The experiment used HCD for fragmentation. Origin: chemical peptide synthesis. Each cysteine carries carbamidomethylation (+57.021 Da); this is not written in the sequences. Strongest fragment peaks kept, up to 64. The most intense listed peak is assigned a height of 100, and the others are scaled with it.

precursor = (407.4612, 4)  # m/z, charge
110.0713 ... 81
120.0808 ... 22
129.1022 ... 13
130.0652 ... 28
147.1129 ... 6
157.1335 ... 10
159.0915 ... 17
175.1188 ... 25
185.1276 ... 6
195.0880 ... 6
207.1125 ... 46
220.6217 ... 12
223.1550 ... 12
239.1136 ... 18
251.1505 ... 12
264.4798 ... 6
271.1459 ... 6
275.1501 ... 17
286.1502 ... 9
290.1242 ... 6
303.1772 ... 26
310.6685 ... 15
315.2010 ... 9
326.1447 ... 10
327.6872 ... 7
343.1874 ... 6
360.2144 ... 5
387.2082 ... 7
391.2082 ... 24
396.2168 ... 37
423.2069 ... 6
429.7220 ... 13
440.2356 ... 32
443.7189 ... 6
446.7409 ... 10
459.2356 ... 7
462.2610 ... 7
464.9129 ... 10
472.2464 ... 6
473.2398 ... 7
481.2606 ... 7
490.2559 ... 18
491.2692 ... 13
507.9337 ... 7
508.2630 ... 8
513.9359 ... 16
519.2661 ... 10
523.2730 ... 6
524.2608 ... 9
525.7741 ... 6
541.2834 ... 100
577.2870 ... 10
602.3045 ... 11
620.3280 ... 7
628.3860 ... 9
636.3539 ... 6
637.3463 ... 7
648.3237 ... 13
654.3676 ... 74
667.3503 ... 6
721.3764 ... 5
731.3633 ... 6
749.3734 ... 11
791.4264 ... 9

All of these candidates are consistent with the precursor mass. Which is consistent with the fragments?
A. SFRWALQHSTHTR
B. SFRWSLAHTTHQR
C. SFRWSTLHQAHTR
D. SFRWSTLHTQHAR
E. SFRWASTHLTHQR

SFRWASTHLTHQR, choice E. b and y ions that find a matching peak: 9 for A, 11 for B, 9 for C, 8 for D and 19 for E.

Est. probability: 99%
Peaks accounted for: 175.12 is y1 | 303.18 is y2 | 440.24 is y3 | 220.62 is y3++ | 541.28 is y4 | 271.15 is y4++ | 654.37 is y5 | 327.69 is y5++ | 791.43 is y6 | 396.22 is y6++ | 264.48 is y6+++ | 446.74 is y7++ | 490.26 is y8++ | 525.77 is y9++ | 464.91 is y11+++ | 513.94 is y12+++ | 391.21 is b3 | 577.29 is b4 | 648.32 is b5 | 286.15 is y2-NH3 | 423.21 is y3-NH3 | 523.27 is y4-H2O | 524.26 is y4-NH3 | 636.35 is y5-H2O | 637.35 is y5-NH3 | 387.21 is y6-H2O++ | 207.11 is a2 | 620.33 is a5 | 223.16 is int. HL-CO | 239.11 is int. TH | 251.15 is int. HL | 326.14 is int. STH | 343.19 is int. RW | 110.07 is Imm-H | 120.08 is Imm-F | 159.09 is Imm-W